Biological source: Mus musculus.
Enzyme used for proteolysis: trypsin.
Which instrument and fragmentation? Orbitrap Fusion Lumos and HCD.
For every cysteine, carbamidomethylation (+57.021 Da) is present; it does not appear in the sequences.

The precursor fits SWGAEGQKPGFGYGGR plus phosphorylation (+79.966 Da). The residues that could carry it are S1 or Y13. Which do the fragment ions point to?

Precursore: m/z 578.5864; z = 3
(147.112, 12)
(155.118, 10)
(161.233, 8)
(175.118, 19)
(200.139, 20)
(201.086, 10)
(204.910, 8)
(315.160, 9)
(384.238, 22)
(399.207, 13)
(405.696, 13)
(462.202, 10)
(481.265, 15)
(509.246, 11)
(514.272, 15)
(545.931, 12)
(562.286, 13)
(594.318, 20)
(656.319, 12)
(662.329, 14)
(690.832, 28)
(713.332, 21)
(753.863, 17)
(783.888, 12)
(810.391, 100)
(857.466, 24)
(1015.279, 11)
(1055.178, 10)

Judged by y14++ at 690.832, y7 at 713.332 and y8 at 810.391, the fit is to S1 and not to Y13. Answer: S1 (S(ph)WGAEGQKPGFGYGGR).

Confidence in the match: firm
Marked peaks: y1 (175.118) | internal-AE (201.086) | y8++ (405.696) | y5 (509.246) | precursor-H3PO4+++ (545.931) | y11++ (562.286) | y6 (656.319) | y13++ (662.329) | y14++ (690.832) | y7 (713.332) | y15++ (783.888) | y8 (810.391)